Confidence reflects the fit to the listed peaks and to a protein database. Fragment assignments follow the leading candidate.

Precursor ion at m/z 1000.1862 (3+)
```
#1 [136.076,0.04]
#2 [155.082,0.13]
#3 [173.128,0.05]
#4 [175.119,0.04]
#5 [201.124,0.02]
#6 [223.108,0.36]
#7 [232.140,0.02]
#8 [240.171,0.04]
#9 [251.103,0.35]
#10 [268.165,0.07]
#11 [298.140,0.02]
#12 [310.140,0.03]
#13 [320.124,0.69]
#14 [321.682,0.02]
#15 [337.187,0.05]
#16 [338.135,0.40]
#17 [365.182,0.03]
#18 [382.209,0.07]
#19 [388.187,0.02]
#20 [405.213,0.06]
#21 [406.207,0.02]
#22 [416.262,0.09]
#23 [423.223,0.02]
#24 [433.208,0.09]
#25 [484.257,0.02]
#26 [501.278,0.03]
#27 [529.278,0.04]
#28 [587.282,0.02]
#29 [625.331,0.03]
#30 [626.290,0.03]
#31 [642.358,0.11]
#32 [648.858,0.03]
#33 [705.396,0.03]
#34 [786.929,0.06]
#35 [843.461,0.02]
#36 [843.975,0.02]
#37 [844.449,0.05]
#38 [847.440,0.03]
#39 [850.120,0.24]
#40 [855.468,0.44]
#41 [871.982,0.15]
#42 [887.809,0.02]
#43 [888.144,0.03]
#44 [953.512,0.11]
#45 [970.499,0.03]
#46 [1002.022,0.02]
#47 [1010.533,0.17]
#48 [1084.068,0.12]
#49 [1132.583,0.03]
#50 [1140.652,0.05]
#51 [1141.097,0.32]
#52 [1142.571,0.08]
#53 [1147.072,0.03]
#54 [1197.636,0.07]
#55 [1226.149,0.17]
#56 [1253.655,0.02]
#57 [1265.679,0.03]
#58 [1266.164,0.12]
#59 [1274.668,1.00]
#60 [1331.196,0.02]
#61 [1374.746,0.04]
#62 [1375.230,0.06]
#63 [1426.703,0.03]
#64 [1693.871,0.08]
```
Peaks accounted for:
175.12 y1
232.14 y2
416.26 y4
642.36 y6
321.68 y6(2+)
855.47 y9
970.50 y10
648.86 y13(2+)
705.40 y14(2+)
786.93 y15(2+)
871.98 y17(2+)
953.51 y18(2+)
1010.53 y19(2+)
1084.07 y20(2+)
1141.10 y21(2+)
1197.64 y22(2+)
1226.15 y23(2+)
1274.67 y24(2+)
887.81 y25(3+)
251.10 b2
338.14 b3
1426.70 b13
625.33 y6-NH3
1002.02 y19-NH3(2+)
1132.58 y21-NH3(2+)
1266.16 y24-NH3(2+)
320.12 b3-H2O
433.21 b4-H2O
587.28 b6-H2O
223.11 a2
310.14 a3
155.08 internal PG
173.13 internal SL-CO
201.12 internal SL
268.17 internal LPG
298.14 internal PEA
382.21 internal PGIN
529.28 internal PGINF
136.08 immonium Y
888.14 y25(3+) isotope
Proposed peptides:
1. SYSLPGINFNYGLYIRGLDGGVPEAIGR (0.99)
Modifications: none
Theoretical neutral mass: 2997.5349 Da
Matched intensity: 84%
Precursor neutral mass: 2997.537 Da
Order not fixed by the main ion series: S1-Y2, G12-L13, R16-L18, G20-V22, P23-E24, A25-I26

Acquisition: Sample details: run type: standard. Peptide fragmentation: HCD. Material: synthetic peptides.